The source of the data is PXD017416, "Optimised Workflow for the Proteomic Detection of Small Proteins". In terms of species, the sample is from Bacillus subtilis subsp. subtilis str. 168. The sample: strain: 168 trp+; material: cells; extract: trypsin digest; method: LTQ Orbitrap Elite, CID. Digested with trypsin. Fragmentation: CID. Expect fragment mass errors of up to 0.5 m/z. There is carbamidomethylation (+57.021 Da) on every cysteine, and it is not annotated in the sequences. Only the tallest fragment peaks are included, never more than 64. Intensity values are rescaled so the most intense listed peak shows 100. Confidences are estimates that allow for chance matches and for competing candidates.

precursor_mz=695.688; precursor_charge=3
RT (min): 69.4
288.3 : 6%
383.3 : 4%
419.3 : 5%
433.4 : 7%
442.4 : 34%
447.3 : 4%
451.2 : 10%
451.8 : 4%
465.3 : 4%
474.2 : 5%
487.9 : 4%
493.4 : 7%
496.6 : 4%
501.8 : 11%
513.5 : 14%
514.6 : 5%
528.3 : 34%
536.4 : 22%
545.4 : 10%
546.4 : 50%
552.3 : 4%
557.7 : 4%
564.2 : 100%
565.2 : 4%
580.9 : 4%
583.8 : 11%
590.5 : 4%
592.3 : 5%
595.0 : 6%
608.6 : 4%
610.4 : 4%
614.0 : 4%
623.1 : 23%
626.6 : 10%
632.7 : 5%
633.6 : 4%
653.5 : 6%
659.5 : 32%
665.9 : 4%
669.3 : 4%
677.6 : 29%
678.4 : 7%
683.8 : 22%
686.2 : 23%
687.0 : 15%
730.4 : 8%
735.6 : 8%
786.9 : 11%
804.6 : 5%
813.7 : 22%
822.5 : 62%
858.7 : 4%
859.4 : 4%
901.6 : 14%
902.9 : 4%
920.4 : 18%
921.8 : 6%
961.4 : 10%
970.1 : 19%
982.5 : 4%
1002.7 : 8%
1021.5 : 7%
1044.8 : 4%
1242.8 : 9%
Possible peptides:
- HVIISNASCTTN(+0.98)CLAPVVK (prob. 99%)
Mods: deamidation on N12
Chemical formula: C88H149N25O29S2
Calculated mass: 2084.0394 Da
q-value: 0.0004
From protein: Glyceraldehyde-3-phosphate dehydrogenase 2 (gapB, O34425)
Residues: 144-162
Marked peaks: 442.4 y(4); 513.5 y(5); 626.6 y(6); 901.6 y(8); 1002.7 y(9); 501.8 y(9)++; 735.6 b(7); 982.5 b(9); 730.4 b(13)++; 786.9 b(14)++; 920.4 b(17)++; 970.1 b(18)++; 804.6 b(8)-H2O; 813.7 b(15)-H2O++; 822.5 b(8) or b(15)++; 514.6 y(5) M+1